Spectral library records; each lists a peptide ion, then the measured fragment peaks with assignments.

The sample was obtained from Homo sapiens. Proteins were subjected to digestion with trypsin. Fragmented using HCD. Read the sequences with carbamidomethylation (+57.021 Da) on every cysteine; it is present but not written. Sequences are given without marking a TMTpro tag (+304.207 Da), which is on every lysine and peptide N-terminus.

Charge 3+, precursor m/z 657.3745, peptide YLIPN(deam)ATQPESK
120.0805 6
136.0754 7 imm(Y)
138.0546 9
159.0760 4
167.0811 5
168.0651 3
175.1185 12
195.0760 3
199.1073 12 internal PE-CO
204.0863 4
213.0866 18 internal PN(deam)
227.1022 11 internal PE
227.8452 4
230.1130 6 internal TQ
230.1697 8
233.1800 4
256.1286 6
270.1081 4
274.0914 4
284.1235 16 internal PN(deam)A
304.1609 7
305.2133 16 intact tag
323.2236 4
367.1605 15
376.2868 3
382.7268 20 y4++
384.1871 5
384.2579 4
384.7595 4
388.2865 8
402.1971 5
404.2816 14
437.7511 6 y5-H2O++
440.2814 14 a1
451.3184 18 y1
468.2761 42 b1
495.2179 8
513.2285 11 internal PN(deam)ATQ
517.3651 16
519.9934 4
538.3502 35 y2
548.3712 3
553.3657 8 a2
580.3548 4
581.3600 80 b2
630.4490 20
638.8370 6 y9++
649.3820 5 y3-H2O
666.4493 11 a3
667.3925 19 y3
677.3761 3
693.4404 5
694.4436 100 b3
709.3492 5
763.4421 5
764.4447 75 y4
872.9387 4
875.4749 4 y5-NH3
906.5225 6 b5
929.9804 5
940.4414 4
977.5605 6 b6
1068.4999 3
1078.6041 4 b7
Confidence in the match: 98%

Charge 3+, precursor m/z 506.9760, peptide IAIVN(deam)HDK
120.0805 4
136.0755 3
139.0864 2
144.0782 3
156.0764 25
157.1333 3 internal AI-CO
164.0814 7
167.0813 3
173.1281 4
175.1187 4
181.1081 3
185.1281 3 internal AI
207.0873 5
208.0712 9
225.0977 23 internal N(deam)H-CO
227.8373 7
227.8453 13
230.1698 14
233.1800 5
235.0821 4
236.0664 4
253.0926 14 internal N(deam)H
305.2132 21 intact tag
323.2230 5
324.1661 3
350.1085 3
352.1613 4 internal VN(deam)H
352.2064 25 y3++
368.1188 9 internal N(deam)HD
388.2865 7
390.3022 13 a1
400.2296 5
400.7143 9 y4-H2O++
401.7087 3
406.2602 5
409.7197 10 y4++
418.2970 49 b1
450.2477 3 y5-H2O++
451.3184 37 y1
454.2867 4
459.2531 3 y5++
461.3399 4 a2
463.7938 3
477.2890 5 b6++
477.7913 5 b6++ 13C
479.7859 3
489.3340 100 b2
500.9710 9 precursor-H2O+++
501.3061 16 precursor-H2O+++ 13C
566.3451 65 y2
574.4233 10 a3
602.4179 59 b3
670.3909 3
670.8861 3
673.8947 3
679.8936 5
681.3948 3
682.8992 5
701.4854 20 b4
703.4031 17 y3
800.4202 4 y4-H2O
816.5125 15 b5
818.4304 16 y4
917.4956 6 y5
Confidence in the match: 99%

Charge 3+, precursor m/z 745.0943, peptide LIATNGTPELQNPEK
120.0805 15
136.0753 14
167.0810 5
175.1185 11
183.1489 6
199.1073 28 internal TP
211.1439 6
227.1021 54 internal PE
227.8387 9
227.8466 5
230.1699 15
232.1761 5
233.1796 6
242.1495 5 internal LQ
305.2129 22 intact tag
323.2236 15
339.2110 17 y3++
340.1860 15 internal PEL
357.2123 7
385.7272 9
388.2863 16
390.3020 13 a1
408.2385 8
418.2971 42 b1
437.7683 10
451.3183 54 y1
463.7534 23
468.2434 13 internal PELQ
479.2869 6
513.2874 17
531.3806 38 b2
548.3706 54
562.3502 6 y2-H2O
562.8210 26
565.2602 5
580.3604 16 y2
582.2866 10 internal PELQN
592.3348 6
602.4175 40 b3
619.3634 7
629.8499 5 y8++
661.3832 12
661.4550 7
676.3818 13
677.4130 100 y3
685.4547 5 b4-H2O
695.9139 5
695.9479 18
703.4653 18 b4
704.9496 7
710.8960 7
712.4221 8
723.4200 8
791.4550 27 y4
798.4424 7
817.5084 15 b5
874.5295 18 b6
919.5160 10 y5
931.5457 7
947.5818 13 a7
957.5649 11 b7-H2O
958.5522 8 b7-NH3
975.5764 58 b7
1201.6722 6 b9
Confidence in the match: 99%